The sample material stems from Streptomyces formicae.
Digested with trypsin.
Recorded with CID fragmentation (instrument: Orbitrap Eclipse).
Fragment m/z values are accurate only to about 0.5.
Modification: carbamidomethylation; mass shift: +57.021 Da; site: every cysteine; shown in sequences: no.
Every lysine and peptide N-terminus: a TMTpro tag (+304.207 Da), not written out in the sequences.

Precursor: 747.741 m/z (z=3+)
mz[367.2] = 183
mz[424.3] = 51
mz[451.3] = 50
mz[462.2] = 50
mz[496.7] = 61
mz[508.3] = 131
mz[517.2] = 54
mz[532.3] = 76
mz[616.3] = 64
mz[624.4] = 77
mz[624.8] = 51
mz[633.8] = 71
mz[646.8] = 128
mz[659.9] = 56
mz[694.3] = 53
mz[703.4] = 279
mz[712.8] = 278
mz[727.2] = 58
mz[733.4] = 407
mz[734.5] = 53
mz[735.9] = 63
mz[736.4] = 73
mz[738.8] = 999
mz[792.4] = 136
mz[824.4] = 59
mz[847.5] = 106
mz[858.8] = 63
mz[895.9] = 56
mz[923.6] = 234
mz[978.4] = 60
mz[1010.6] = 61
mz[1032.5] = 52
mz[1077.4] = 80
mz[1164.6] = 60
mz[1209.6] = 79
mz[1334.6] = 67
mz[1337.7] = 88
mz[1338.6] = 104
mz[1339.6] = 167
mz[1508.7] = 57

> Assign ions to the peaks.
y1 +K: 451.3
y2 +G: 508.3
y4 +PQ: 733.4
y4²⁺: 367.2
y5 +N: 847.5
y5²⁺: 424.3
y7 +GQ: 1032.5
y9²⁺ +AQ: 616.3
y10²⁺ +S: 659.9
b5: 824.4
b6 +V: 923.6
b7 +S: 1010.6
b9 +AQ: 1209.6
b10²⁺ +G: 633.8
b12 +QN: 1508.7
b15²⁺ +PQG: 895.9
b8-H2O²⁺: 532.3
b10-H2O²⁺: 624.8
y4 13C: 734.5

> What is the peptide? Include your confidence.
SVDAFVSAQGQNPQGK [near certain, 99%]

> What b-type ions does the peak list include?
b5, b6, b7, b9, b10, b12 and b15.